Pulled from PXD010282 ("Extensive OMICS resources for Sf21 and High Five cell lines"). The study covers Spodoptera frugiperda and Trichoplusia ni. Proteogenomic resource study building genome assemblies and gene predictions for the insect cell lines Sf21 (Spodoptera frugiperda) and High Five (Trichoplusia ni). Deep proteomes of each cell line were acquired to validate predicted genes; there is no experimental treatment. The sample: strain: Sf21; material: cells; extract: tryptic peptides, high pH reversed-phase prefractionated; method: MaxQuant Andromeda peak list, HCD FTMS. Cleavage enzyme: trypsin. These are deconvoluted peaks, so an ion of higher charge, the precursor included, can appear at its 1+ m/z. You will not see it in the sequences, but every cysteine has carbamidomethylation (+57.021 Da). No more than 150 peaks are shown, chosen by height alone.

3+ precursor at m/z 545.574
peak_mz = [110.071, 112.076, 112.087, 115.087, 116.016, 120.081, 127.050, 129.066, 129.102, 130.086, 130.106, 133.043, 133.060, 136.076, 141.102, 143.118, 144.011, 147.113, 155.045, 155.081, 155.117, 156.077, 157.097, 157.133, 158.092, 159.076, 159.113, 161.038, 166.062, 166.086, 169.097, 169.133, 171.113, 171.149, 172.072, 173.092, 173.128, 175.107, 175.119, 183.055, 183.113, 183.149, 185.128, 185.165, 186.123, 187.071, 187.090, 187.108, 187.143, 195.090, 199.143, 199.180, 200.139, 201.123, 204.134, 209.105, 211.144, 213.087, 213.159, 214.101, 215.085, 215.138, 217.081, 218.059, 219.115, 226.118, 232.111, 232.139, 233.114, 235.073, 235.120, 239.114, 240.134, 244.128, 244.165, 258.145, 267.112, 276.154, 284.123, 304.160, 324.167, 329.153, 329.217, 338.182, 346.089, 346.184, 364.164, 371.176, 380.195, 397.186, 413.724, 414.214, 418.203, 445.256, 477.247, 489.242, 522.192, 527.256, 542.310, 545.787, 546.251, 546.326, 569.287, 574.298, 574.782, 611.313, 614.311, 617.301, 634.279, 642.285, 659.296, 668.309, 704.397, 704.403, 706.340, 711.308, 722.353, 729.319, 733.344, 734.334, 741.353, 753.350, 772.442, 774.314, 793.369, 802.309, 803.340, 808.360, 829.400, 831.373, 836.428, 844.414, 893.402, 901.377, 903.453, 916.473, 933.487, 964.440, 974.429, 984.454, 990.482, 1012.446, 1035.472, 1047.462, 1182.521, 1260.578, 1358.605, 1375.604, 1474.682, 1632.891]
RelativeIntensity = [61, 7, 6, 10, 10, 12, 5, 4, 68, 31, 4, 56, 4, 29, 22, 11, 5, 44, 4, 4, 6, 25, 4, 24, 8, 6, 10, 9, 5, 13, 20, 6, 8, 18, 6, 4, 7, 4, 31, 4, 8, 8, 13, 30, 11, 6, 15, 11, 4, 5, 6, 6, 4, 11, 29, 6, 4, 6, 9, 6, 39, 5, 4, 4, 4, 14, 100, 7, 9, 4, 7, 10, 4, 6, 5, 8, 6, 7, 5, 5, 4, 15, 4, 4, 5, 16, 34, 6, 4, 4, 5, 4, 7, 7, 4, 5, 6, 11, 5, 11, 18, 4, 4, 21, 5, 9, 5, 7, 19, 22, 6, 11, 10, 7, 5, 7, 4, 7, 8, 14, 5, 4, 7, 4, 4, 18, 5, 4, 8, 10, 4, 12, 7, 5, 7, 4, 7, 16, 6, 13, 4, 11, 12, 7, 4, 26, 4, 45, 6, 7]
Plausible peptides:
1) CVDGRPTDCPLCGK 99%
Mods: only the fixed ones
Explained intensity: 33%
Neutral mass: 1633.700 Da
Annotated peaks: a2 (232.111) | y1-H2O (129.102) | a1 (133.043) | y12 (1375.604) | y1 (147.113) | y3 (364.164) | y1-NH3 (130.086) | y2 (204.134) | y11 (1260.578) | y5 (574.298) | internal DGR (329.153) | y6 (734.334) | y2-H2O (186.123) | y2-NH3 (187.108) | a2 iso1 (233.114) | y13-NH3^2 (729.319) | y9 (1047.462) | R-NH3 immonium (112.087) | internal CPL (371.176) | y13 (1474.682) | b8 (901.377) | y4 (477.247) | y12-NH3 (1358.605) | y1-H2O iso1 (130.106)